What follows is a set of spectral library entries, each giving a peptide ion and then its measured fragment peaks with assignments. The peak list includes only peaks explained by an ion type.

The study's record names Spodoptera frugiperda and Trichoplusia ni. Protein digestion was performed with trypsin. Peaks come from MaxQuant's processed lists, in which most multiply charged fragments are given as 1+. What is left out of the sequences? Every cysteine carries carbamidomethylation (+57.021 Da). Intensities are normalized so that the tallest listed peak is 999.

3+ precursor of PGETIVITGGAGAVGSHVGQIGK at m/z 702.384
110.072	638	imm. H
129.102	706	y1-H2O
130.086	322	y1-NH3
147.113	512	y1
155.081	603	b2
187.108	324	y2-NH3
204.134	535	y2
215.139	338	internal TI
284.125	999	b3
317.218	350	y3
367.161	701	b4-H2O
385.174	727	b4
470.262	320	a5
480.247	473	b5-H2O
498.257	425	b5
502.302	411	y5
597.325	463	b6
601.367	267	y6
738.423	299	y7
882.479	903	y9
981.547	562	y10
1109.609	673	y12
1294.690	438	y15
1395.737	742	y16
Match probability: 0.99

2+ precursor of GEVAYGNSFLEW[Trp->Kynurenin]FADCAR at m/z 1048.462
120.081	285	imm. F
136.076	590	imm. Y
175.119	827	y1
187.071	493	b2
207.113	185	internal AY-CO
235.107	136	internal AY
286.139	999	b3
357.176	347	b4
406.187	679	y3
521.213	209	y4
592.251	245	y5
739.320	288	y6
912.368	209	y7-NH3
929.391	386	y7
1058.432	466	y8
1171.519	510	y9
1405.625	383	y11
1576.697	180	y13
1739.743	205	y14
Match probability: 0.90

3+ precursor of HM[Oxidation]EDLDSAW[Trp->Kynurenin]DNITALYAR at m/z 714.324
110.072	255	imm. H
136.076	418	imm. Y
175.119	317	y1
201.123	366	internal DL-CO
229.117	408	internal DL
249.160	143	internal LY-CO
277.155	134	internal LY
409.219	155	y3
522.304	172	y4
529.172	132	b4
593.342	270	y5
642.255	113	b5
694.389	999	y6
757.281	215	b6
807.474	139	y7
826.302	164	b7-H2O
844.311	110	b7
915.350	114	b8
921.517	182	y8
1036.540	213	y9
Match probability: 0.90

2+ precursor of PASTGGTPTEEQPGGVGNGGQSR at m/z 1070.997
141.102	82	a2
169.097	138	b2
175.119	58	y1
238.118	76	b3-H2O
256.129	148	b3
262.151	50	y2
328.148	35	internal PTE
339.165	83	b4-H2O
357.176	45	b4
396.188	36	b5-H2O
457.193	66	internal PTEE
504.252	84	y5
544.272	34	a7
554.256	202	b7-H2O
572.266	67	b7
585.250	97	internal PTEEQ
618.294	40	y6
675.315	222	y7
774.385	46	y8
831.405	73	y9
888.425	82	y10
968.453	87	y11-NH3
985.479	999	y11
1096.514	86	y12-NH3
1113.538	180	y12
1242.580	166	y13
1371.624	84	y14
1472.669	49	y15
1552.701	112	y16-NH3
1569.723	780	y16
1670.765	50	y17
1727.799	46	y18
1784.811	85	y19
2140.961	54	precursor
Match probability: 0.99